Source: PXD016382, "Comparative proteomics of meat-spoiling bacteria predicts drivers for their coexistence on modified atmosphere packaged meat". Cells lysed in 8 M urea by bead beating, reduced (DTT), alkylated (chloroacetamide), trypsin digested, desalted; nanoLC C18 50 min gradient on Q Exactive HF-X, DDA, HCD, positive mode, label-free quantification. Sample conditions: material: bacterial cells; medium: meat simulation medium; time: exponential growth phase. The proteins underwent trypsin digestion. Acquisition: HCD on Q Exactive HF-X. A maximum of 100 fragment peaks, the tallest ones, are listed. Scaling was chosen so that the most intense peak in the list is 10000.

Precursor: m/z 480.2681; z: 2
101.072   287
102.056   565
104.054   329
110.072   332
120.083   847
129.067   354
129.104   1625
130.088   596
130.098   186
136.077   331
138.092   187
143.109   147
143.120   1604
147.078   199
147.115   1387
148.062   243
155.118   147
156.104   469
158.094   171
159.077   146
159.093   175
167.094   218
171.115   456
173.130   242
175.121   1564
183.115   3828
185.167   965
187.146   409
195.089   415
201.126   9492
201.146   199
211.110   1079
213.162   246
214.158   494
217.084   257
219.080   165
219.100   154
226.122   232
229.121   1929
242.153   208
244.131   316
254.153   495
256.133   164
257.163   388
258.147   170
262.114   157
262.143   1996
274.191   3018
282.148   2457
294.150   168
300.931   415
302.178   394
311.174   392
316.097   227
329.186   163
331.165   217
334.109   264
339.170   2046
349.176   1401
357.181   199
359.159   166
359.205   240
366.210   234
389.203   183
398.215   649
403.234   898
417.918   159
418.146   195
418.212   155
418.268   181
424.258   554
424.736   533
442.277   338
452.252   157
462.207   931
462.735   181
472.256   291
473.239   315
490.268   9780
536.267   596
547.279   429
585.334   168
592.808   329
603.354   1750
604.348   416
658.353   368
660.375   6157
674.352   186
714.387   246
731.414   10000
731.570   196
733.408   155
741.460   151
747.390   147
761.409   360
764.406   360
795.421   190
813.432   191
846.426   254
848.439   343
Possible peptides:
* EVAGISEVR - 0.99
Modifications: none; Elemental formula: C40H70N12O15; Precursor mass error: +13.8 ppm; Explained intensity: 65%; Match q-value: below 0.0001; Precursor neutral mass: 958.522 Da
Fragment annotation: y1 at 175.121 | y2 at 274.191 | y3 at 403.234 | y4 at 490.268 | y5 at 603.354 | y5 2+ at 302.178 | y6 at 660.375 | y7 at 731.414 | y7 2+ at 366.210 | b2 at 229.121 | b4 at 357.181 | y1-NH3 at 158.094 | y2-NH3 at 257.163 | y4-H2O at 472.256 | y4-NH3 at 473.239 | y7-NH3 at 714.387 | b2-H2O at 211.110 | b3-H2O at 282.148 | b4-H2O at 339.170 | b5-H2O at 452.252 | a1 at 102.056 | a2 at 201.126 | a4 at 329.186 | AG-CO internal at 101.072 | AG internal at 129.067 | VA-CO internal at 143.120 | VA internal at 171.115 | SE internal at 217.084 | AGI internal at 242.153 | GIS internal at 258.147